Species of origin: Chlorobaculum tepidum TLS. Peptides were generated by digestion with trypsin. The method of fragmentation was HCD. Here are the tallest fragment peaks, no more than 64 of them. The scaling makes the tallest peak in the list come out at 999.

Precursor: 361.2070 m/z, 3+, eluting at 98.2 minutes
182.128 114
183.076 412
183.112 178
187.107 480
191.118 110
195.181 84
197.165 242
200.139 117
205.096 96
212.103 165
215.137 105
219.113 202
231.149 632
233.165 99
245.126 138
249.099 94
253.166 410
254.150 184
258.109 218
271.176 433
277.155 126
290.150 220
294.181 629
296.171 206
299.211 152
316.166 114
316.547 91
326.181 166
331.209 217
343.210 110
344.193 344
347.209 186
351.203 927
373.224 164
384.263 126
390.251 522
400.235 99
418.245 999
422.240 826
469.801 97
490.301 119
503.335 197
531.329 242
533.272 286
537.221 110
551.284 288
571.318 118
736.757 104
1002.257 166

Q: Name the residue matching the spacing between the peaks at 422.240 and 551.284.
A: The peaks are 129.044 apart, matching glutamate (E) with residue mass 129.043.

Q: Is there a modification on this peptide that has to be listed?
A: Nope.

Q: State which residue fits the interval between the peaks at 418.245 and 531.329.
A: For a gap of 113.084, the match is leucine or isoleucine (L/I), with residue mass 113.084.

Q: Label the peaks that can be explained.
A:
mz,ion
294.181,y2+ +FK
351.203,y3+ +G
422.240,y4+ +A
551.284,y5+ +E
200.139,b2+ +KA
271.176,b3+ +A
418.245,b4+ +F
531.329,b5+ +L
277.155,y2-NH3+
533.272,y5-H2O+
182.128,b2-H2O+
183.112,b2-NH3+
253.166,b3-H2O+
254.150,b3-NH3+
400.235,b4-H2O+
390.251,a4+
503.335,a5+
191.118,int. AF-CO
205.096,int. GF
219.113,int. AF
258.109,int. EAG
290.150,int. AAF

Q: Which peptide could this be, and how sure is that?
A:
  KAAFLEAGFK (confidence 0.99)